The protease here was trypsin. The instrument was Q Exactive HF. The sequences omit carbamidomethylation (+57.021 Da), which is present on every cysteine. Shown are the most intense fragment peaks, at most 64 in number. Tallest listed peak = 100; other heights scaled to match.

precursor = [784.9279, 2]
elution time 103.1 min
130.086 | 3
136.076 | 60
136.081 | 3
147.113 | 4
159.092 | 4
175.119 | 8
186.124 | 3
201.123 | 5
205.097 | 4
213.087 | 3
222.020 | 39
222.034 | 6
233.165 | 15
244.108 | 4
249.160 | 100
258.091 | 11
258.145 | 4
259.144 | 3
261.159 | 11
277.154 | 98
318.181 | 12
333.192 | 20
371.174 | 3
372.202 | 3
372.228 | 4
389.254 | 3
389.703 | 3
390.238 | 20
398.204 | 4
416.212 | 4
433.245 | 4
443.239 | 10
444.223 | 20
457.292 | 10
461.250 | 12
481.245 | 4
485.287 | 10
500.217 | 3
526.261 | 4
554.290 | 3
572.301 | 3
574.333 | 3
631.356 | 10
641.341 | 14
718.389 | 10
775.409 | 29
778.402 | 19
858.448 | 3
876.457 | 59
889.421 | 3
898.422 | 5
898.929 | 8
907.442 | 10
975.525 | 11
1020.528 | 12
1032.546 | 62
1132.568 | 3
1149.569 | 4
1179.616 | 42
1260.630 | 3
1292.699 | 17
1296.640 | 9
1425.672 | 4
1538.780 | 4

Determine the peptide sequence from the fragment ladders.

From precursor m/z 784.9279 and charge 2+, the neutral mass comes to 1567.841 Da.

y series (read from the C-terminus; start 19.018, water plus a proton):
y1 147.113: +128.095 = K
y2 333.192: +186.079 = W
y3 461.250: +128.058 = Q
y4 574.333: +113.083 = L/I
y5 631.356: +57.023 = G
y6 718.389: +87.033 = S
y7 775.409: +57.020 = G
y8 876.457: +101.048 = T
y9 975.525: +99.068 = V
y10 1032.546: +57.021 = G
y11 1179.616: +147.070 = F
y12 1292.699: +113.083 = L/I
Difference between MH+ and the last y ion: 276.15 = tentatively L/I + Y, order unknown

b ions read from the N-terminal end; the starting point is a proton (1.007):
b2 277.154: +276.147 = tentatively L/I + Y, order unknown
b3 390.238: +113.084 = L/I

Sequence with mass gaps: (276.147 Da)LFGVTGSGLQWK. L = Leu or Ile.

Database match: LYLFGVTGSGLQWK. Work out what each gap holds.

276.147 Da is LY, whose residues add up to 276.147.
Total: 1567.840 Da calculated, 1567.841 Da from the precursor.

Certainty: 0.99
Ions assigned: {"147.113": "y1", "333.192": "y2", "461.250": "y3", "574.333": "y4", "631.356": "y5", "718.389": "y6", "775.409": "y7", "876.457": "y8", "975.525": "y9", "1032.546": "y10", "1179.616": "y11", "1292.699": "y12", "277.154": "b2", "390.238": "b3", "130.086": "y1-NH3", "443.239": "y3-H2O", "444.223": "y3-NH3", "858.448": "y8-H2O", "259.144": "b2-H2O", "372.228": "b3-H2O", "249.160": "a2", "201.123": "internal-VT", "205.097": "internal-FG", "233.165": "internal-LF-CO", "258.145": "internal-GVT", "261.159": "internal-LF", "318.181": "internal-LFG", "481.245": "internal-YLFG", "136.076": "immonium Y", "159.092": "immonium W"}